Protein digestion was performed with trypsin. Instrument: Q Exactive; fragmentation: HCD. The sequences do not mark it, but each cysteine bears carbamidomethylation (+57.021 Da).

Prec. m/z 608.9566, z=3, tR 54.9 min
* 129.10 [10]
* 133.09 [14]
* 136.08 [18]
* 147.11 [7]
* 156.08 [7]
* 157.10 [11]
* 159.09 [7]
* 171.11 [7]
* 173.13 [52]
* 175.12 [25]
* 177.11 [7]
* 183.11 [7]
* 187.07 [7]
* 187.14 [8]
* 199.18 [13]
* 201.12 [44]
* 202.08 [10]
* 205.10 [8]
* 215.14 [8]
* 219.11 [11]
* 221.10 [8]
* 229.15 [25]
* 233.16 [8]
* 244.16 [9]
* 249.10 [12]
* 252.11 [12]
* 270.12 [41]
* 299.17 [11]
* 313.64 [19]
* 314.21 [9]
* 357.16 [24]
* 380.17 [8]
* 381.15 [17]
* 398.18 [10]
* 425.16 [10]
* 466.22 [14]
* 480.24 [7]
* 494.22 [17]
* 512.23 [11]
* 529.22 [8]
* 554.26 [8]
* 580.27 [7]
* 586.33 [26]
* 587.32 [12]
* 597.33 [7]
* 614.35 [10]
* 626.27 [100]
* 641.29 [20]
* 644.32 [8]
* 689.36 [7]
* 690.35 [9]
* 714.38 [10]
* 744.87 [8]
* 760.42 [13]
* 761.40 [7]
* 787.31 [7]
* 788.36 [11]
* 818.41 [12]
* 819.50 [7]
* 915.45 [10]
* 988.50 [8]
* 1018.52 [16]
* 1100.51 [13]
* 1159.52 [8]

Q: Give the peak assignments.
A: 270.12 = y2 +HN, 398.18 = y3 +Q, 626.27 = y5 +PM, 313.64 = y5^2+, 201.12 = b2 +SL, 314.21 = b3 +L, 614.35 = b6 +SNV, 1100.51 = b11, 252.11 = y2-H2O, 380.17 = y3-H2O, 381.15 = y3-NH3, 183.11 = b2-H2O, 173.13 = a2, 357.16 = PMQ internal, 494.22 = PMQH internal

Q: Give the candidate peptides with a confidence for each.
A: SLLSNVEGDNAVPMQHN 0.99

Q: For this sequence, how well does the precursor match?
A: +0.4 ppm, based on a calculated m/z of 608.9563.

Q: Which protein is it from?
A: Carbonic anhydrase 1 (CA1, P00915), residues 229 to 245.